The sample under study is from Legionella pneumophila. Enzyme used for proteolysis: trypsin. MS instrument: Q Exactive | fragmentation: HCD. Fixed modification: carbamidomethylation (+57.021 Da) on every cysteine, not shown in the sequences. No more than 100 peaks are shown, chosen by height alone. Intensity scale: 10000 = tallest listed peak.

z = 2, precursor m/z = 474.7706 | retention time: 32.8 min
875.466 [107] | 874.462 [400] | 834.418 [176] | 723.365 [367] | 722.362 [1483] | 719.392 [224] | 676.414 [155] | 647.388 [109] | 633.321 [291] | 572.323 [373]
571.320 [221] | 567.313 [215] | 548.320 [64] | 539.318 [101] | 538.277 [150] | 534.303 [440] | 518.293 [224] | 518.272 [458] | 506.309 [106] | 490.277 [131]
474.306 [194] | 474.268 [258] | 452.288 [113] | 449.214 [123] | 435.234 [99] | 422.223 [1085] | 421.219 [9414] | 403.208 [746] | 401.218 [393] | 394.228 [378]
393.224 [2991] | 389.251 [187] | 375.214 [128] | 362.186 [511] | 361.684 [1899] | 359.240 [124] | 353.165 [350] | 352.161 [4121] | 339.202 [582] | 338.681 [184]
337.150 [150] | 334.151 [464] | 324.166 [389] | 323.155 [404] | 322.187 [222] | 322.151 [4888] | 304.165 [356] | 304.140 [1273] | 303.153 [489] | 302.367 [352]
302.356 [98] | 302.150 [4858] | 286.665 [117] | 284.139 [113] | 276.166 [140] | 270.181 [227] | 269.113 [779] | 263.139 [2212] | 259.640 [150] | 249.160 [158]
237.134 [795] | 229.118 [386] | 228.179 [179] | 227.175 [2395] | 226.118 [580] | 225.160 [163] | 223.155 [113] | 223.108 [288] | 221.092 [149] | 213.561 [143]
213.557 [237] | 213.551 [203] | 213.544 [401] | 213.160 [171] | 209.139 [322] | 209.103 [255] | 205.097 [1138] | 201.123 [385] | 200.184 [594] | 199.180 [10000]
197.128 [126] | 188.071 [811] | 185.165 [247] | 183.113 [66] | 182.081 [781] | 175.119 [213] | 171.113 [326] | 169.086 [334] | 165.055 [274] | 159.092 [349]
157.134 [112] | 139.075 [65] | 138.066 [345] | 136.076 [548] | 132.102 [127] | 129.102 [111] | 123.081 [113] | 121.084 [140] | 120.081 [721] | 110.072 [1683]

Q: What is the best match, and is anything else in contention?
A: ILPSHVPW (98%)

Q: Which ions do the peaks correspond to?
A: 110.072 = immonium H, 159.092 = immonium W, 199.180 = a2, 200.184 = a2 13C, 205.097 = y1, 227.175 = b2, 228.179 = b2 13C, 284.139 = y2-H2O, 302.150 = y2, 303.153 = y2 13C, 304.140 = internal PSH-H2O, 322.151 = internal PSH, 323.155 = internal PSH 13C, 324.166 = internal SHV, 361.684 = y6^2+, 362.186 = y6^2+ 13C, 401.218 = y3, 421.219 = internal PSHV, 422.223 = internal PSHV 13C, 435.234 = internal LPSH, 518.272 = internal PSHVP, 538.277 = y4, 548.320 = b5, 647.388 = b6, 722.362 = y6, 723.365 = y6 13C

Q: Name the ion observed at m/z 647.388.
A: m/z 647.388 is labelled b6, which refers to the first 6 residues (ILPSHV), charge 1+.

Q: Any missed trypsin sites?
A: Zero.

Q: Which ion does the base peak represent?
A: At m/z 199.180: a2, corresponding to the first 2 residues (IL), charge 1+, minus CO.